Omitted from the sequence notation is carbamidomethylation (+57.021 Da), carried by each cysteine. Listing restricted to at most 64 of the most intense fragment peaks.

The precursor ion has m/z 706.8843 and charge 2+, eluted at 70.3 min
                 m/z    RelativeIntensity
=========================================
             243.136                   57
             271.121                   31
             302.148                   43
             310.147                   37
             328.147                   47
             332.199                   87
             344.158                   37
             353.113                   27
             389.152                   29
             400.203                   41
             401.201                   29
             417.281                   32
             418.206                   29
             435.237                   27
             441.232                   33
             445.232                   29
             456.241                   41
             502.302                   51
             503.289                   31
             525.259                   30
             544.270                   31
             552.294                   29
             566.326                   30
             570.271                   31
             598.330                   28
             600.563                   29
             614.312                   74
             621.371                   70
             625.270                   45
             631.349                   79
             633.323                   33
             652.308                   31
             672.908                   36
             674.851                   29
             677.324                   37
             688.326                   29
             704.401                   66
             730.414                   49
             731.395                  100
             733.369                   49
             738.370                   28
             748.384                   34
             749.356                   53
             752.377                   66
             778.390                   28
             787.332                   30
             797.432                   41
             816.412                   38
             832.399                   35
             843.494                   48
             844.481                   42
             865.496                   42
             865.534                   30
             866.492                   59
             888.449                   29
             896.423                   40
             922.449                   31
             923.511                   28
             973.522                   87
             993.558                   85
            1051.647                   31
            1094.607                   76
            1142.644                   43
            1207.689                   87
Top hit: (+42.01)-DLGLELVENGLAK
How sure: 85%
Mods: acetylation on the N-terminus | Precursor mass error: -1.3 ppm | Share of listed intensity explained: 18% | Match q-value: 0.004 | Measured neutral mass: 1411.754 Da | Residues whose order the peaks leave open: D1-L2, N9-K13
Peak labels: a2 = 243.136; b3 = 328.147; b4 = 441.232; y5 = 502.302; b5 = 570.271; y6-17 = 614.312; y6 = 631.349; y7 = 730.414; y8 = 843.494; y11 = 1142.644

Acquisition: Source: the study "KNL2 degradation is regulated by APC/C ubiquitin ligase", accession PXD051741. The sample derives from Arabidopsis thaliana. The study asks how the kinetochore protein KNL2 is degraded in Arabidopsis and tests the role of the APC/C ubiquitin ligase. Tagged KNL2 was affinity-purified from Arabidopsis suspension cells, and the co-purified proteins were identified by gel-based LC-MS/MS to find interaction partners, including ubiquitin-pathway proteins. The sample: extract: IgG bead affinity purification, in-gel tryptic digest. Proteolysis was carried out with trypsin. The measurements were made on maXis.